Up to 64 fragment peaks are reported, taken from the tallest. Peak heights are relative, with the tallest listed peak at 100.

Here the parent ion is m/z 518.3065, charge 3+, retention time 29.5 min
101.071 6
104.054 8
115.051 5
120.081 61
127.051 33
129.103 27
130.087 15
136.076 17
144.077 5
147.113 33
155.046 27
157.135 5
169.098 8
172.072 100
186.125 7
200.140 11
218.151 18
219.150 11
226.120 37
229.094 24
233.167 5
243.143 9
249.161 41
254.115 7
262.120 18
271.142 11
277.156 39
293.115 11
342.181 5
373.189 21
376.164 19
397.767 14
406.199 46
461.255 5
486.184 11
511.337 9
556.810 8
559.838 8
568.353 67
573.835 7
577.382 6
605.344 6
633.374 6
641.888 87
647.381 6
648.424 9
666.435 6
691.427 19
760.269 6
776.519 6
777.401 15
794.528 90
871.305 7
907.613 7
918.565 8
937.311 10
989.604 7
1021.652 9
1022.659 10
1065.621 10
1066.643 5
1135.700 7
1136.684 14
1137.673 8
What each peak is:
- 147.113: y1
- 218.151: y2
- 794.528: y7
- 397.767: y7++
- 907.613: y8
- 1021.652: y9
- 1135.700: y10
- 568.353: y10++
- 641.888: y11++
- 691.427: y12++
- 172.072: b2
- 271.142: b3
- 129.103: y1-H2O
- 130.087: y1-NH3
- 200.140: y2-H2O
- 559.838: y10-NH3++
- 633.374: y11-NH3++
- 155.046: b2-NH3
- 254.115: b3-NH3
- 144.077: a2
- 243.143: a3
- 229.094: int NN
- 262.120: int FN
- 342.181: int NNI
- 376.164: int FNN
- 577.382: int PRPLL
- 648.424: int PRPLLA
- 120.081: imm(F)
- 1022.659: y9 iso1
Peptide: GNVFNNIPRPLLAK
Reliability: secure
Molecular formula: C71H117N21O18; Monoisotopic mass: 1551.8885 Da; Backbone bonds with an ion: 8 of 13; Precursor neutral mass: 1551.898 Da; Cleavage: one end was not made by the enzyme; Stretches of unproven order: G1-N2, P8-L12

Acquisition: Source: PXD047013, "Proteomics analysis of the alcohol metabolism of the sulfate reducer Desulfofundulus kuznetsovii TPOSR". Species sampled: Desulfofundulus sp. TPOSR. The sample: strain: TPOSR (DSM 110707); genome: GCF_011393055.1; material: cells; treatment: lactate (20 mM) as electron donor; time: mid-exponential phase. Proteolysis was carried out with trypsin. Run on Orbitrap Exploris 480, fragmented with HCD.